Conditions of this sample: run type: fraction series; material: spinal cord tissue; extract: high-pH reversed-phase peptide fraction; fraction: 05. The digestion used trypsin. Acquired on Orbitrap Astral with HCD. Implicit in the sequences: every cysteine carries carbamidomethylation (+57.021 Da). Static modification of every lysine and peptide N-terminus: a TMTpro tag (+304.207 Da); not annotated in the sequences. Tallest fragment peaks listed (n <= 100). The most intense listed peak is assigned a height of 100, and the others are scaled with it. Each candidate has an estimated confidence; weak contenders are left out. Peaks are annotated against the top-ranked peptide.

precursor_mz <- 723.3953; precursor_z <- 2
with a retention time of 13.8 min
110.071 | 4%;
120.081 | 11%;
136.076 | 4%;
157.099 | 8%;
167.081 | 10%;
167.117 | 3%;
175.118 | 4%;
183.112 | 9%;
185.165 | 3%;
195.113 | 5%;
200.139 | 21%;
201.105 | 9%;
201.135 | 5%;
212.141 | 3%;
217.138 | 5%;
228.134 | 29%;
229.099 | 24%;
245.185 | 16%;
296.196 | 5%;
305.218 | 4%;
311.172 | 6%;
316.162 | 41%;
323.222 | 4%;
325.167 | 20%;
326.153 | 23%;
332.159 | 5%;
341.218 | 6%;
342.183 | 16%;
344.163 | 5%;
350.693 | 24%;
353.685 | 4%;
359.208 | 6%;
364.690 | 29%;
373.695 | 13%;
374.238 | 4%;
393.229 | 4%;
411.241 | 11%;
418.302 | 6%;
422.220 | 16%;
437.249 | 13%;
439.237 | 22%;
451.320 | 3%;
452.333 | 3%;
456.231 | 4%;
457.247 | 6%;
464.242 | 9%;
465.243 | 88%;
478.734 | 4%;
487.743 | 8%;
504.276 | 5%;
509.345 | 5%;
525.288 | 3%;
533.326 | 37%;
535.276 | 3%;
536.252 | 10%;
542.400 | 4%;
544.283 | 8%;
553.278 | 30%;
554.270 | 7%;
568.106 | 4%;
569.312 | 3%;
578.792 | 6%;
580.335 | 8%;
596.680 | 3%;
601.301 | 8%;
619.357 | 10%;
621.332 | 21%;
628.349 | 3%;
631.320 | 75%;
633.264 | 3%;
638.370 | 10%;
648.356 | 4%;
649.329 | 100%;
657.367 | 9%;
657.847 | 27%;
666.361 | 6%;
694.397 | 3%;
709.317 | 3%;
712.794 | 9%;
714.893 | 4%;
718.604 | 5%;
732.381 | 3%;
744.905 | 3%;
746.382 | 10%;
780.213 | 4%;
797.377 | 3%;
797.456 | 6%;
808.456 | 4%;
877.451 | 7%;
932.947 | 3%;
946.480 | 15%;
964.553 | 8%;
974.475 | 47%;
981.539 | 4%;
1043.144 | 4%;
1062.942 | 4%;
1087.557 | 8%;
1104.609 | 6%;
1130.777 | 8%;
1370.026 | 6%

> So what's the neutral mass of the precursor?
1444.776 Da, the result of (m/z minus 1.00728) times 2.

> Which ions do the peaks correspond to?
  245.185 y2+
  797.456 y7+
  981.539 y9+
  465.243 b1+
  649.329 b3+
  746.382 b4+
  974.475 b6+
  1087.557 b7+
  341.218 y3-H2O+
  544.283 b2-H2O+
  631.320 b3-H2O+
  437.249 a1+
  621.332 a3+
  946.480 a6+
  326.153 int. PPM
  342.183 int. PMI
  439.237 int. PPMI
  553.278 int. PPMIN
  569.312 int. PMINL
  666.361 int. PPMINL

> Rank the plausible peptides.
CPSPPMINLI [0.99]

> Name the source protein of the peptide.
Palmitoyl-protein thioesterase 1 (PPT1, P50897), residues 128 to 137.